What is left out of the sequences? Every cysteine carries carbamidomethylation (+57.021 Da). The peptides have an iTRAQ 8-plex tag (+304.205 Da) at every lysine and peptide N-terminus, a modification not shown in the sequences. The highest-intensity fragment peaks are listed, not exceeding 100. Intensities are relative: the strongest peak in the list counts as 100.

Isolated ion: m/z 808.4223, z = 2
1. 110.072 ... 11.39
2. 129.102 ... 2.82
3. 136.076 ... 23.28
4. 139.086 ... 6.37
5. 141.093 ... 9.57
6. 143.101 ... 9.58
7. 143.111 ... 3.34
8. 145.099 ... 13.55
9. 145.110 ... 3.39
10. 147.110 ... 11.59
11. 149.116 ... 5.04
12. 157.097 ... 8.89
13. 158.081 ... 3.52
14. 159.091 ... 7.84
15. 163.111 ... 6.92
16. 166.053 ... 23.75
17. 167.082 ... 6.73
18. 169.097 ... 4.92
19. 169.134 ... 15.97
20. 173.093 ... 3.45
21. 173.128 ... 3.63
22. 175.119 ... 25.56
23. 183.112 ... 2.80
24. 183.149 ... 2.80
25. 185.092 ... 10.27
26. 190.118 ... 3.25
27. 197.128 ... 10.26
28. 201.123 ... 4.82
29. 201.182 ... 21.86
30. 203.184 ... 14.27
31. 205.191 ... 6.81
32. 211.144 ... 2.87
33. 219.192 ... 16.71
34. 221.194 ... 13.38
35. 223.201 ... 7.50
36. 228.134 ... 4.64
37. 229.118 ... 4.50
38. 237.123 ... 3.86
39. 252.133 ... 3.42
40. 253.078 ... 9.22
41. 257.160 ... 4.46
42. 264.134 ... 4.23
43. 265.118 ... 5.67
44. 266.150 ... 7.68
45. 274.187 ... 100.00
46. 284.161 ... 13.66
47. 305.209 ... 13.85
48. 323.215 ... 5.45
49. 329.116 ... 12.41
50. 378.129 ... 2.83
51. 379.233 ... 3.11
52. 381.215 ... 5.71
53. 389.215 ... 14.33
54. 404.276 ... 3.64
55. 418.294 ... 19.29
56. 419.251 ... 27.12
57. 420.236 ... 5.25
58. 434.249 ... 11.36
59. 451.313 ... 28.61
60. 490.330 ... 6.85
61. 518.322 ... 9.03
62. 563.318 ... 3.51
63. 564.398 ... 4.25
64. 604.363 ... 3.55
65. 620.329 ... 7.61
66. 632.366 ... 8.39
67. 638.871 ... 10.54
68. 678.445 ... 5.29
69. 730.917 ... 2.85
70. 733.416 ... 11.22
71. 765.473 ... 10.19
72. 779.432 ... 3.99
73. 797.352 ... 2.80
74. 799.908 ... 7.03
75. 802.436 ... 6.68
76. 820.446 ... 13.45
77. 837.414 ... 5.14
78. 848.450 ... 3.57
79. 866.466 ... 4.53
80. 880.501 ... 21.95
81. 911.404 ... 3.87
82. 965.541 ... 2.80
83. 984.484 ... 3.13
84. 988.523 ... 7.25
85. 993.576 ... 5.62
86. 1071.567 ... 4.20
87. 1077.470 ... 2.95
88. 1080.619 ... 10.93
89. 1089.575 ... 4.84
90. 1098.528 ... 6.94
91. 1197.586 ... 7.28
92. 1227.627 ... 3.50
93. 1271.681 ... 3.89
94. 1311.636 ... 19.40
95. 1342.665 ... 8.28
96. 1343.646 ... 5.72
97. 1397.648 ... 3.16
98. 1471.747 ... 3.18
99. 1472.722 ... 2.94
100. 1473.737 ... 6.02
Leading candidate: NVNFSVFDDVR [confident, 99%]
PTMs: only the fixed ones | Intensity explained: 28% | Neutral mass: 1614.830 Da | Cleavage: one end was not made by the enzyme
Assigned peaks:
mz,ion
274.187,y2
419.251,b1
175.119,y1
389.215,y3
518.322,b2
632.366,b3
1342.665,b9
1197.586,y10
799.908,p-NH3++
1098.528,y9
490.330,a2
837.414,y7
866.466,b5
257.160,y2-NH3
779.432,b4
848.450,b5-H2O
604.363,a3
1227.627,b8
984.484,y8
378.129,FDD internal
965.541,b6

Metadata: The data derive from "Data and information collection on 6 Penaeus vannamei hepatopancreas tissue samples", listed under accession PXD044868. The sample material stems from Penaeus vannamei. Conditions of this sample: material: hepatopancreas; treatment: white spot syndrome virus infection; time: 12 h post infection. Proteolytic enzyme: trypsin. The mass spectrometer used for acquisition was Q Exactive HF.